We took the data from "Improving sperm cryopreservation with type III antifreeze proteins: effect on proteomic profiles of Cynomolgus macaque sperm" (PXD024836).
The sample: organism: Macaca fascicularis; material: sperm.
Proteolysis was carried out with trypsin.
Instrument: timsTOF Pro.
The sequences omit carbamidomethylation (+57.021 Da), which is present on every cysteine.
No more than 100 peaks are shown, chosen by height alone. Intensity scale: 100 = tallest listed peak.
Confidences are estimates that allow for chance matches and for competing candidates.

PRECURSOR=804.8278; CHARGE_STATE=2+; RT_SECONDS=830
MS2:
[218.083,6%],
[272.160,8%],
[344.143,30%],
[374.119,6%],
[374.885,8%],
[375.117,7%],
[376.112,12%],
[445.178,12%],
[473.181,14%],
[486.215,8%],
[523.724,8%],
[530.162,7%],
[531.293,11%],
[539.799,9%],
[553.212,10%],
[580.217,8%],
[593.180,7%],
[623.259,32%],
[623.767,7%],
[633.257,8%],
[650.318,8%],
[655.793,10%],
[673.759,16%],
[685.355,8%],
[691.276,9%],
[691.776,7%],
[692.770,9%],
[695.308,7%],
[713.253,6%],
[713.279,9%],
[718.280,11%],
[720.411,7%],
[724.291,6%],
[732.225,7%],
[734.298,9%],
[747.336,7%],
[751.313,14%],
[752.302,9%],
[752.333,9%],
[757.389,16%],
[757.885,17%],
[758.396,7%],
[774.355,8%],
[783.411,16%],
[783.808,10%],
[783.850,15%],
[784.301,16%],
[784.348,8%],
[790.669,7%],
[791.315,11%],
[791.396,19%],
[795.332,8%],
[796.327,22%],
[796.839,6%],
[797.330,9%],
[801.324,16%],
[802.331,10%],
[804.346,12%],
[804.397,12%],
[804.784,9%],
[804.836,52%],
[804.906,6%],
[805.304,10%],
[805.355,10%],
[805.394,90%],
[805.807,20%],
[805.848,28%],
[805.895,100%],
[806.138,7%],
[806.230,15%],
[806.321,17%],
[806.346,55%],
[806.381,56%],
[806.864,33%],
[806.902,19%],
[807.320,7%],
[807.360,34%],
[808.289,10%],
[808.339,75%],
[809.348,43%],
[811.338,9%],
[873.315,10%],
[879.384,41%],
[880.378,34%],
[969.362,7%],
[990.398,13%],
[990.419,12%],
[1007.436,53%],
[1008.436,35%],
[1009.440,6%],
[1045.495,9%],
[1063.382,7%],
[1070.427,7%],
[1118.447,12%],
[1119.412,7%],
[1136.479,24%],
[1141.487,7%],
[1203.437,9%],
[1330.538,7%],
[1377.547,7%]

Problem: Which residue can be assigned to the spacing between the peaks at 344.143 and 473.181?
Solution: Difference 129.038, in line with glutamate (E) (residue mass 129.043).

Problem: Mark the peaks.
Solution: 623.259 is y5, 751.313 is y6, 808.339 is y7, 879.384 is y8, 1007.436 is y9, 1136.479 is y10, 633.257 is y11^2, 747.336 is y13^2, 344.143 is b3, 473.181 is b4, 801.324 is b7, 734.298 is y6-NH3, 791.315 is y7-NH3, 990.419 is y9-NH3, 713.253 is b6-NH3, 784.301 is b7-NH3, 969.362 is b9-NH3, 1070.427 is b10-NH3, 796.327 is precursor-NH3^2, 804.836 is precursor^2, 374.119 is internal DEE, 376.112 is internal DME, 802.331 is b7 M+1, 809.348 is y7 M+1, 1008.436 is y9 M+1, 1009.440 is y9 M+2

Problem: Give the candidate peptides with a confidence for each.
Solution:
1) DLDEEQAGQTDMEK [secure, 99%]

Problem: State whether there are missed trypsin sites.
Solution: Zero missed sites.

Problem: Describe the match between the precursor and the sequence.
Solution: Error in ppm: -13.1 (calculated m/z 804.8383).

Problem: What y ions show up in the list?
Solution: y5, y6, y7, y8, y9, y10, y11 and y13.

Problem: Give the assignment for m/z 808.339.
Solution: The peak at m/z 808.339 belongs to y7, i.e. the last 7 residues (GQTDMEK), charge 1+.